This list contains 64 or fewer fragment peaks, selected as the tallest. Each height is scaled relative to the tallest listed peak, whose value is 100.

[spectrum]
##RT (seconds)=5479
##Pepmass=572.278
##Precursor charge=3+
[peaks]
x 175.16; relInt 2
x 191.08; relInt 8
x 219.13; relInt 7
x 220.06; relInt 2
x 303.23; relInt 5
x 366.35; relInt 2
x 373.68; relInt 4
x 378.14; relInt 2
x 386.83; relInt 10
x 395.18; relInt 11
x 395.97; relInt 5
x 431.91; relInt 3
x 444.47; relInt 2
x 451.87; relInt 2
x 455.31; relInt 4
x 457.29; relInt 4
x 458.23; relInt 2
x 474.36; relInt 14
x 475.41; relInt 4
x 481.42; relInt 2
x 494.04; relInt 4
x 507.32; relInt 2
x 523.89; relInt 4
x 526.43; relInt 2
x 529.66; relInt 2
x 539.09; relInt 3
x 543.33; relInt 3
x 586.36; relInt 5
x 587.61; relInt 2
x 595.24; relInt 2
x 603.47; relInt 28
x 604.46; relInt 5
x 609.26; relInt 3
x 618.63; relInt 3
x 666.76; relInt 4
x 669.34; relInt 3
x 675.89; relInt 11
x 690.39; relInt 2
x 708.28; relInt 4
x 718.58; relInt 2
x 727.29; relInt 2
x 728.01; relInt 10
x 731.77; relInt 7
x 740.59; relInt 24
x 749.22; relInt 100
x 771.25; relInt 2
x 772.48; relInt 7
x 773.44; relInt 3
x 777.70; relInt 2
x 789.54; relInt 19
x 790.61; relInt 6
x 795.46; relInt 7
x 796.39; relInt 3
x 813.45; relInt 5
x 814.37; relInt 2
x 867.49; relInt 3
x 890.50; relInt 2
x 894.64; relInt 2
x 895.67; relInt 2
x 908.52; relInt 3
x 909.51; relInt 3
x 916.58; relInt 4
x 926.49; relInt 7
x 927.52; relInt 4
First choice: AFFDSTGSLWEK(carb)QR (0.90)
Molecular formula: C77H111N21O24; Calculated mass: 1713.8111 Da; Explained intensity: 60%; Bonds covered: 10 of 13; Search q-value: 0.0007; Observed mass: 1713.812 Da
Peak assignments: 175.16 (y1); 219.13 (b2); 303.23 (y2); 366.35 (b3); 395.18 (y5^2); 457.29 (y3-NH3); 474.36 (y3); 475.41 (y3 13C); 481.42 (b4); 523.89 (y8^2); 586.36 (y4-NH3); 603.47 (y4); 604.46 (y4 13C); 669.34 (b6); 749.22 (y12^2); 772.48 (y5-NH3); 773.44 (y5-NH3 13C); 789.54 (y5); 790.61 (y5 13C); 813.45 (b8); 814.37 (b8 13C); 908.52 (b9-H2O); 926.49 (b9); 927.52 (b9 13C)

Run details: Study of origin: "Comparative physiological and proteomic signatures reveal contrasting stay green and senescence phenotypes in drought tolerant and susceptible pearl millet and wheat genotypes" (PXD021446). The study's record names Triticum aestivum and [Pennisetum] glaucum subsp. monodii. Sample conditions: extract: total protein, SDS-PAGE pre-fractionated, in-gel tryptic digest. The proteins had been digested by trypsin. Peptides were fragmented with CID and the spectra were recorded on LTQ Orbitrap Elite. Expect fragment mass errors of up to 0.5 m/z.